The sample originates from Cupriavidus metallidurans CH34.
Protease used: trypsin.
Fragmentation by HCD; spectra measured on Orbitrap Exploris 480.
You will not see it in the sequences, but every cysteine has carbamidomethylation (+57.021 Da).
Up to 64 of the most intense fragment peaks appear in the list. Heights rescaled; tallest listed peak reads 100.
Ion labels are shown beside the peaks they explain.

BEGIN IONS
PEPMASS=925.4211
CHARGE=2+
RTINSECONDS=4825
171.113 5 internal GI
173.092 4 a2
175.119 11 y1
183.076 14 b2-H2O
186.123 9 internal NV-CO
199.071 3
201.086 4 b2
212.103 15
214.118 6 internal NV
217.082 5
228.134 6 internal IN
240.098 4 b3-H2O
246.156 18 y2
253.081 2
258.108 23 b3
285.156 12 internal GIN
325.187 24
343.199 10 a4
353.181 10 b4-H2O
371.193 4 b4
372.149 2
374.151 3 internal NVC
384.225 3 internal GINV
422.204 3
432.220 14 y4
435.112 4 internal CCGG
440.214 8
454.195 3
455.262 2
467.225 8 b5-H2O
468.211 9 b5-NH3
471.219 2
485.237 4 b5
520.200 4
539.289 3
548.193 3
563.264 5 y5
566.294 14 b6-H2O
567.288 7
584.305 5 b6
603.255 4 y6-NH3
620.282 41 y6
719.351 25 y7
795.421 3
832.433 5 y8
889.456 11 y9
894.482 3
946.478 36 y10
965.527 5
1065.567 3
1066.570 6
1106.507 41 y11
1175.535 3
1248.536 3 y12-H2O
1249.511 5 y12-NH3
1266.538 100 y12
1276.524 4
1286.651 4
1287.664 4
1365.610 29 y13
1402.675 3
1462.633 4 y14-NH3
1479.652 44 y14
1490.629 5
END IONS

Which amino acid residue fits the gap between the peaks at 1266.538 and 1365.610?
The gap is 99.072, which matches valine (V), residue mass 99.068.

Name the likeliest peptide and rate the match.
- EAGINVCCGGIVGMGEAR (99%)

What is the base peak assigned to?
m/z 1266.538 is identified as y12, representing the last 12 residues (CCGGIVGMGEAR), charge 1+.

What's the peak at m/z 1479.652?
m/z 1479.652 is assigned as y14, that is, the last 14 residues (NVCCGGIVGMGEAR), charge 1+.

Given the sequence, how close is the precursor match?
From the calculated m/z, 925.4213, an error of -0.2 ppm follows.

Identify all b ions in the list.
b2, b3, b4, b5 and b6.